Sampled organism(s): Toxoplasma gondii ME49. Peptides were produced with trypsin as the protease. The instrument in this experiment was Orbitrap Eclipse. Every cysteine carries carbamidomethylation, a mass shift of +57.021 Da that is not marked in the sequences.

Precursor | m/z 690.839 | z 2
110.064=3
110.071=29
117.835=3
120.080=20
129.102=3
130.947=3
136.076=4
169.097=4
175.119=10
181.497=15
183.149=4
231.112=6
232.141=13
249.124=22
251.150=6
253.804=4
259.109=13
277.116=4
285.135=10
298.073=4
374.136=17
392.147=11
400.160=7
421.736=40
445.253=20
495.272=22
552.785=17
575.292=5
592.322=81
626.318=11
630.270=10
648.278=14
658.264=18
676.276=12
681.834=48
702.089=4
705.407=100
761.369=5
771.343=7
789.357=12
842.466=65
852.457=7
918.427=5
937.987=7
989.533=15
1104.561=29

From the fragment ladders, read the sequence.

The neutral mass is 1379.663 Da for the 2+ precursor at m/z 690.839.

y-ion ladder, read starting at the C-terminus, from H2O plus a proton (19.018):
y1 175.119: +156.101 = R
y2 232.141: +57.022 = G
y4 445.253: +213.112 = a gap (could be G + R, or N + V, in either order)
y5 592.322: +147.069 = F
y6 705.407: +113.085 = L/I
y7 842.466: +137.059 = H
y8 989.533: +147.067 = F
y9 1104.561: +115.028 = D
Going from the last y ion to the whole peptide (MH+): 276.11 = a gap (could be E + F, in either order)

From the N-terminus, the b series, with one proton (1.007) as its origin:
b2 277.116: +276.109 = a gap (could be E + F, in either order)
b3 392.147: +115.031 = D
b5 676.276: +284.129 = a gap (could be F + H, in either order)
b6 789.357: +113.081 = L/I

That gives [gap 276.109]DFHLF[gap 213.112]GR; these steps do not settle the rest. L = Leu or Ile.

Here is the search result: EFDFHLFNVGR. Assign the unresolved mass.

Gap 276.109 -> EF (276.111)
Gap 213.112 -> NV (213.111)
Peptide mass: 1379.662 Da (calculated).

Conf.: near certain
What each peak is: 110.071 immonium H, 120.080 immonium F, 175.119 y1, 232.141 y2, 249.124 a2, 251.150 int. HL, 259.109 b2-H2O, 277.116 b2, 285.135 int. FH, 374.136 b3-H2O, 392.147 b3, 400.160 int. DFH, 421.736 y7²⁺, 445.253 y4, 495.272 y8²⁺, 552.785 y9²⁺, 575.292 y5-NH3, 592.322 y5, 626.318 y10²⁺, 648.278 a5, 658.264 b5-H2O, 676.276 b5, 681.834 p-H2O²⁺, 705.407 y6, 761.369 a6, 771.343 b6-H2O, 789.357 b6, 842.466 y7, 989.533 y8, 1104.561 y9